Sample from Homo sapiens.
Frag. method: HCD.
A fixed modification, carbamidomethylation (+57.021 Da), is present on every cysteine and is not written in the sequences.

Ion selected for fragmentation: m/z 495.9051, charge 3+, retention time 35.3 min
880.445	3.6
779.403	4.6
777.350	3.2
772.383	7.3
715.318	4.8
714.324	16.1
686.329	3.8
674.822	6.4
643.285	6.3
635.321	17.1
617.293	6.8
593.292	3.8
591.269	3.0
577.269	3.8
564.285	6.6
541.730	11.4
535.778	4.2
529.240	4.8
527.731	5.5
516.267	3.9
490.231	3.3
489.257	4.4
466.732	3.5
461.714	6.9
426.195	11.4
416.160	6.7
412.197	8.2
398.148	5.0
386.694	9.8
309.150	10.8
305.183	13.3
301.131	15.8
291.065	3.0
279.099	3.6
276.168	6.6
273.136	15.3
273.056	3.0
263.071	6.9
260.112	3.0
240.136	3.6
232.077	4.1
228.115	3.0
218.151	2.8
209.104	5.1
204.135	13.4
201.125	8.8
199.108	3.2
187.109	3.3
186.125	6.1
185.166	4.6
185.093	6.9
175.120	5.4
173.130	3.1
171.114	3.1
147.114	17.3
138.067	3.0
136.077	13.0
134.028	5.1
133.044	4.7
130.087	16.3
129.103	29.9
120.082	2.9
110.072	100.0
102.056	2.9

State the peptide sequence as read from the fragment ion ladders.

The precursor ion (m/z 495.9051, charge 3+) has a neutral mass of 1484.693 Da.

y series, reading in from the C-terminus, initial value water plus a proton (19.018):
y1 147.114: +128.096 = K
y2 204.135: +57.021 = G
y3 305.183: +101.048 = T
y5 564.285: +259.102 = a gap that may be C(+57.02) + V, or M + Q (this step gives no order)
y6 635.321: +71.036 = A
y7 772.383: +137.062 = H
Beyond the last y ion, up to the whole peptide (MH+): 713.32 = a gap, left open

b fragments, read from the N-terminus, starting with one proton (1.007):
b2 301.131: +300.124 = a gap that may be H + Y, or N + W (this step gives no order)
b3 416.160: +115.029 = D
b4 529.240: +113.080 = L/I
b5 643.285: +114.045 = N
b6 714.324: +71.039 = A

These steps get as far as (300.124 Da)DLNAHA(259.102 Da)TGK, leaving the gaps open. Read L as L or I.

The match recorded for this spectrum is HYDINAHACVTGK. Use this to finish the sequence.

300.124 = HY (calculated 300.122)
259.102 = C[Carbamidomethyl]V (calculated 259.099)
Total: 1484.683 Da calculated, 1484.693 Da from the precursor.

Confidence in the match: firm
Fragment annotation: 147.11 -> y1, 204.14 -> y2, 305.18 -> y3, 564.29 -> y5, 635.32 -> y6, 772.38 -> y7, 386.69 -> y7(2+), 535.78 -> y10(2+), 593.29 -> y11(2+), 674.82 -> y12(2+), 301.13 -> b2, 416.16 -> b3, 529.24 -> b4, 643.29 -> b5, 714.32 -> b6, 426.20 -> b7(2+), 461.71 -> b8(2+), 541.73 -> b9(2+), 591.27 -> b10(2+), 129.10 -> y1-18, 130.09 -> y1-17, 186.13 -> y2-18, 187.11 -> y2-17, 398.15 -> b3-18, 273.14 -> a2, 686.33 -> a6, 490.23 -> prec-17(3+), 173.13 -> int VT-28, 201.13 -> int VT, 209.10 -> int AH, 232.08 -> int AC, 279.10 -> int YD, 110.07 -> imm H, 133.04 -> imm C(cam), 136.08 -> imm Y